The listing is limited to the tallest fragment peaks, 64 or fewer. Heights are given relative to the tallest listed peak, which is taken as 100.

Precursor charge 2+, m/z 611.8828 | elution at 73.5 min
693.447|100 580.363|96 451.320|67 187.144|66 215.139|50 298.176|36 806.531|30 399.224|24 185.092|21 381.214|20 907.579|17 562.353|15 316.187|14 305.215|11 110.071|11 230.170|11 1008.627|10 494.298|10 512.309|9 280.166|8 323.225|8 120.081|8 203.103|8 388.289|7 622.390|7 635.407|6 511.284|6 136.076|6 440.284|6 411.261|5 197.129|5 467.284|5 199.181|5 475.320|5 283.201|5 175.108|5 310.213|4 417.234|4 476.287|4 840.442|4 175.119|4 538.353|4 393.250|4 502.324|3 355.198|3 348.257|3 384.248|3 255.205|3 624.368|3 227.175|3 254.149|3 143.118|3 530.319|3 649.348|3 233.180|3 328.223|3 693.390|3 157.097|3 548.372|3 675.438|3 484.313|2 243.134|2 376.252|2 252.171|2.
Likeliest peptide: TLTTLLEK[TMTpro], 0.99
Chemical formula: C49[13C]7H100N10[15N]2O17
Precursor error: +0.5 ppm
Intensity explained: 76%
Cleavages seen: 6 of 7
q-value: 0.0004
Protein match: Exocyst complex component 8 (Exoc8, O54924)
Order not fixed by the main ion series: T1-L2
Annotated peaks:
m/z 175.108: int(TT-CO)
m/z 185.092: int(TT-H2O)
m/z 187.144: a2
m/z 197.129: b2-H2O
m/z 199.181: int(LL-CO)
m/z 203.103: int(TT)
m/z 215.139: b2
m/z 227.175: int(LL)
m/z 243.134: int(LE)
m/z 298.176: b3-H2O
m/z 305.215: cleaved tag
m/z 310.213: int(TLL-H2O)
m/z 316.187: b3
m/z 328.223: int(TLL)
m/z 399.224: b4-H2O
m/z 417.234: b4
m/z 451.320: y1
m/z 502.324: a5
m/z 512.309: b5-H2O
m/z 530.319: b5
m/z 562.353: y2-H2O
m/z 580.363: y2
m/z 675.438: y3-H2O
m/z 693.447: y3
m/z 806.531: y4
m/z 907.579: y5
m/z 1008.627: y6

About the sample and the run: The sample analysed here came from Rattus norvegicus. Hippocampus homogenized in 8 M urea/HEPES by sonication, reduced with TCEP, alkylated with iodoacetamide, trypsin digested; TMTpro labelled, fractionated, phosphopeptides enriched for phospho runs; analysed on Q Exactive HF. The protein sample was treated with trypsin for digestion. The instrument in this experiment was Q Exactive HF.